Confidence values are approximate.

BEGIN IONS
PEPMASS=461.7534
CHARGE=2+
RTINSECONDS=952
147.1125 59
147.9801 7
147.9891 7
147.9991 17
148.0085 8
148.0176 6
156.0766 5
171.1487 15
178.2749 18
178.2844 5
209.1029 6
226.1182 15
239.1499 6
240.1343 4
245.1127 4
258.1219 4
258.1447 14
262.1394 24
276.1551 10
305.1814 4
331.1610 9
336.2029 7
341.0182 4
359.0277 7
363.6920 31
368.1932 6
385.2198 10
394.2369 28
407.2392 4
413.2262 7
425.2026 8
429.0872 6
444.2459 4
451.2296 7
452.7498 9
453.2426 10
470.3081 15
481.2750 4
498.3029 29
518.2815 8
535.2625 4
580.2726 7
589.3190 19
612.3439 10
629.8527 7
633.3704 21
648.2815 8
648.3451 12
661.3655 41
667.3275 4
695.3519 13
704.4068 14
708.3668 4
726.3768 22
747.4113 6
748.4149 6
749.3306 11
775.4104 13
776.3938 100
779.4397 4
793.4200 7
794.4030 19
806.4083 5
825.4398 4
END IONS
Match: VREIYDK (confidence 85%); or LRDLYDK (confidence 10%)
More than one peptide fits the precursor and some of the fragments.
Matched intensity: 44%
Bonds covered: 5 of 6
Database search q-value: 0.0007
Neutral mass: 921.492 Da
What each peak is, taking the likeliest candidate: y1 at 147.1125; b2-17 at 239.1499; y2-17 at 245.1127; y2 at 262.1394; b3-17 at 368.1932; b3 at 385.2198; y3 at 425.2026; precursor-18^2+ at 452.7498; precursor-17^2+ at 453.2426; a4 at 470.3081; b4-17 at 481.2750; b4 at 498.3029; a5 at 633.3704; b5 at 661.3655; y5 at 667.3275; b6 at 776.3938; y6-17 at 806.4083

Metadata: Species listed for the study: Homo sapiens and Mus musculus. The sample: genotype: JMJD5 catalytically dead mutant. For digestion, trypsin was used. For these measurements the instrument was Orbitrap Fusion Lumos and fragmentation was done by HCD.